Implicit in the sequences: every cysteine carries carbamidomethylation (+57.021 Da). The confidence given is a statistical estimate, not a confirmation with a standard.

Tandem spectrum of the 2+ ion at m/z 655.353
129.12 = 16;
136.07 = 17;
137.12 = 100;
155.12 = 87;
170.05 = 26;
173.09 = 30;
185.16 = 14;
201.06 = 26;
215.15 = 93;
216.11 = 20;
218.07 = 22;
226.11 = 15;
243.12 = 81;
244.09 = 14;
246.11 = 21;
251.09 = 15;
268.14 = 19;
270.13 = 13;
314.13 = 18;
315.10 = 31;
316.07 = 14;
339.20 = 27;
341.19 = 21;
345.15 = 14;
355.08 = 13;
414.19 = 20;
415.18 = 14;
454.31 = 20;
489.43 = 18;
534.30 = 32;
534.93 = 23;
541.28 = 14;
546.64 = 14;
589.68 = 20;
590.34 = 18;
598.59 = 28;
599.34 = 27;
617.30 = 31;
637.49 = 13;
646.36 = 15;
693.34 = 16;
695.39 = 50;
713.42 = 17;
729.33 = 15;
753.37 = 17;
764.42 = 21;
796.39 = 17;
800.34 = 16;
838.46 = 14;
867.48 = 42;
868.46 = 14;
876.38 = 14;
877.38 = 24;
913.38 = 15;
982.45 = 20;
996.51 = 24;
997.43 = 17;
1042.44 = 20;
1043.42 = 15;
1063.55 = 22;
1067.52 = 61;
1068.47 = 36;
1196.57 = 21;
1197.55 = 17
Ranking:
1. IEAENK(+8.01)YDAIK(+8.01) (99%)
Formula: C45[13C]12H92N10[15N]4O20
Calculated mass: 1308.6896 Da
Intensity explained: 53%
Bond coverage: 10 of 10
Protein's organism: Homo sapiens
Peak identities: 136.07 [imm Y], 137.12 [y1-H2O], 155.12 [y1], 215.15 [a2], 243.12 [b2], 268.14 [y2], 314.13 [b3], 339.20 [y3], 454.31 [y4], 534.30 [y9 2+], 617.30 [y5], 646.36 [p-H2O 2+], 693.34 [b6], 753.37 [y6], 838.46 [b7-H2O], 867.48 [y7], 868.46 [y7 iso1], 996.51 [y8], 997.43 [y8 iso1], 1042.44 [b9], 1043.42 [b9 iso1], 1067.52 [y9], 1068.47 [y9 iso1], 1196.57 [y10], 1197.55 [y10 iso1]

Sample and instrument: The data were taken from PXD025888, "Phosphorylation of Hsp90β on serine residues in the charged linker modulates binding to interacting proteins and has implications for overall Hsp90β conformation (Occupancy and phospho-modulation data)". Material from Homo sapiens was analysed. Instrument: Orbitrap Fusion. Fragment masses are of low resolution, good to about 0.5 m/z.